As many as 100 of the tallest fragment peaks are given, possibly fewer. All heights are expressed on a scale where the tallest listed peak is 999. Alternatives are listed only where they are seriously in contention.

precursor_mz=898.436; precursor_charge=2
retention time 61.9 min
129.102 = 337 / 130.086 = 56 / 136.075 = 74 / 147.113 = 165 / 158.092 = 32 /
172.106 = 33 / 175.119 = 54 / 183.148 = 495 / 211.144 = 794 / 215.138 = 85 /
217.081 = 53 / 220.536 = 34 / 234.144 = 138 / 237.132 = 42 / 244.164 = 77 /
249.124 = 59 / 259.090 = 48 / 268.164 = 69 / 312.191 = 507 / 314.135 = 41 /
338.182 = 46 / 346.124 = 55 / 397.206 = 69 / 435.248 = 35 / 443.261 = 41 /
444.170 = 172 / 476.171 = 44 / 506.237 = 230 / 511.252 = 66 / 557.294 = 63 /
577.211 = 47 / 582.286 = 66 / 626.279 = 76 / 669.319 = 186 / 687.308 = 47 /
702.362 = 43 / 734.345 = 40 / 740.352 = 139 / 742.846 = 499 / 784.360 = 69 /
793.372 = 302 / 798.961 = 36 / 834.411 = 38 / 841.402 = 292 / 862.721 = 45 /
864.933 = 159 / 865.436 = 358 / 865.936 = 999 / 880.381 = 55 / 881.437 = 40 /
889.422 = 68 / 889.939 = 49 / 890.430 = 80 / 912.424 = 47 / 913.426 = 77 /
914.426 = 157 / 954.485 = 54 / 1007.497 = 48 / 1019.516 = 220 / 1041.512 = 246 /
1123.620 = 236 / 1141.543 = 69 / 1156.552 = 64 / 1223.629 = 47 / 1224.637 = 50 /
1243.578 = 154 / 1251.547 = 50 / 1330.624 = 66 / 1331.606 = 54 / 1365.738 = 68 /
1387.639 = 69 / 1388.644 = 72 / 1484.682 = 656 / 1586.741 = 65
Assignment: PLTPGSSDSLTASANYSK (0.99)
Mods: none; Calculated mass: 1794.8636 Da; Share of listed intensity explained: 58%; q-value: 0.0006; Taxon: Mus musculus; Measured neutral mass: 1794.857 Da; Stretches of unproven order: P1-L2
Annotated peaks: 129.10 y1-18, 130.09 y1-17, 136.08 imm. Y, 147.11 y1, 183.15 a2, 211.14 b2, 215.14 LT internal, 234.14 y2, 312.19 b3, 397.21 y3, 444.17 PGSSD internal, 511.25 y4, 582.29 y5, 669.32 y6, 740.35 y7, 742.85 y15(2+), 784.36 y16-18(2+), 793.37 y16(2+), 841.40 y8, 889.42 p-18(2+), 954.49 y9, 1041.51 y10, 1156.55 y11, 1243.58 y12, 1330.62 y13, 1387.64 y14, 1388.64 y14 iso1, 1484.68 y15

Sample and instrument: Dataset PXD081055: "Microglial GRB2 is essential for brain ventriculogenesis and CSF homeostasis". Biological source: Mus musculus. Sample conditions: material: whole brain; genotype: wild type (Grb2 fl/fl control). enzyme=trypsin. Acquisition: HCD on Q Exactive Plus.